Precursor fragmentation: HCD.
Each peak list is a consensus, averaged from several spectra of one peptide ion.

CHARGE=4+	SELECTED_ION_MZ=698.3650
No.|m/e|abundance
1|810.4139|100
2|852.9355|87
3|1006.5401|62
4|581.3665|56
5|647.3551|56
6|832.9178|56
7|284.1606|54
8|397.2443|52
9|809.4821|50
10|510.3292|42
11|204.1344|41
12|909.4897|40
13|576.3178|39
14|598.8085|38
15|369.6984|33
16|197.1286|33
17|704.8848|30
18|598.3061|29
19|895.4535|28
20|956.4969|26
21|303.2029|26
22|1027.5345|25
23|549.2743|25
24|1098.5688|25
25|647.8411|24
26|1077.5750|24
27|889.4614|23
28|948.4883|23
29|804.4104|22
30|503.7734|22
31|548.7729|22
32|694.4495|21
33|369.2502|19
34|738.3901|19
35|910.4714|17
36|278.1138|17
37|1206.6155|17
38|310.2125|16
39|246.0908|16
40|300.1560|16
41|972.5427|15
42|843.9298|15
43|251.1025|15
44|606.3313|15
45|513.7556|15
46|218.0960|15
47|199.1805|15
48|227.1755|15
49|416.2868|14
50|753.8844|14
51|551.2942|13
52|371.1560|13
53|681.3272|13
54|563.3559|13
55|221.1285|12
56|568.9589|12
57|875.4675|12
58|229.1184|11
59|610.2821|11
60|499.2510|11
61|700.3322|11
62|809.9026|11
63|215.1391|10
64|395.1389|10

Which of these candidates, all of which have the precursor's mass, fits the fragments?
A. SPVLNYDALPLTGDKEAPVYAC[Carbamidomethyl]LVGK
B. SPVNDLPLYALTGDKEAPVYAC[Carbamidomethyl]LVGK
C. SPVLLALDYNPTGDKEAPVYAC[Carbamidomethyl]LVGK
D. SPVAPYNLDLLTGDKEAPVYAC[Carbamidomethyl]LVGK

Answer: C

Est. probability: 0.99
Annotated peaks:
ion	m/z
int PV	197.1286
int LL-CO	199.1805
y2	204.1344
int LL	227.1755
int LD	229.1184
int YN	278.1138
b3	284.1606
int ALD	300.1560
y3	303.2029
int PVL	310.2125
a4	369.2502
int PTGD	371.1560
int YAC[Carbamidomethyl]	395.1389
b4	397.2443
y4	416.2868
int PTGDK	499.2510
y9²⁺	503.7734
b5	510.3292
b6-H2O	563.3559
y16³⁺	568.9589
y5	576.3178
b6	581.3665
y6	647.3551
b7	694.4495
y14²⁺	753.8844
y15²⁺	804.4104
b8	809.4821
y7	810.4139
y16-H2O²⁺	843.9298
y16²⁺	852.9355
y8	909.4897
b9	972.5427
y9	1006.5401
y10	1077.5750
y11	1206.6155